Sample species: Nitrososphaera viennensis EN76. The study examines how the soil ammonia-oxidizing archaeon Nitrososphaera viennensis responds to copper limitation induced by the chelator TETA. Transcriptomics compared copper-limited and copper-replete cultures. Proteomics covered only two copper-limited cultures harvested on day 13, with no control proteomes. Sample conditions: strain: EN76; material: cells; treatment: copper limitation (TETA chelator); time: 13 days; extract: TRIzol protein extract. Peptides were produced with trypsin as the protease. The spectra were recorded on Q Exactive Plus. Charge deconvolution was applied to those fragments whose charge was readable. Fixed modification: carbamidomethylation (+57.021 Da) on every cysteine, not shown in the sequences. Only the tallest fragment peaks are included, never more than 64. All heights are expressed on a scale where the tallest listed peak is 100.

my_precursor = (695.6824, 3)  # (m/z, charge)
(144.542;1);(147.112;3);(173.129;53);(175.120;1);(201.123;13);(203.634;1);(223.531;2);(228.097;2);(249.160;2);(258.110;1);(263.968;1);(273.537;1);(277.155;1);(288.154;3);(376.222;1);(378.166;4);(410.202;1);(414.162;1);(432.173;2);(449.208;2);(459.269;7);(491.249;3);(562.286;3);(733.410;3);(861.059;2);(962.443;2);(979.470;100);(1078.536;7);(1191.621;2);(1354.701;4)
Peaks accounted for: {"y1 +R": 175.120, "y4 +GNI": 459.269, "y9": 979.470, "y10 +V": 1078.536, "y11 +L": 1191.621, "y12 +Y": 1354.701, "b2 +SL": 201.123, "b3 +S": 288.154, "y9-NH3": 962.443, "a2": 173.129, "int. YL-CO": 249.160, "int. AAD": 258.110, "int. YL": 277.155, "int. VYL": 376.222, "int. DVY": 378.166, "int. DVYL": 491.249}
Candidate: SLSSAADVYLVPGNHDGNIR
Match confidence: fairly confident, 90%
Modified residues: none
Chemical formula: C89H141N27O31
Error: -1.6 ppm
Protein match: Putative phosphoesterase (NVIE_008660, A0A060HNE7)
Residues: 95-114
Species: Nitrososphaera viennensis
Order not shown by the fragments: S1-L2, S4-V8, P12-D16, G17-I19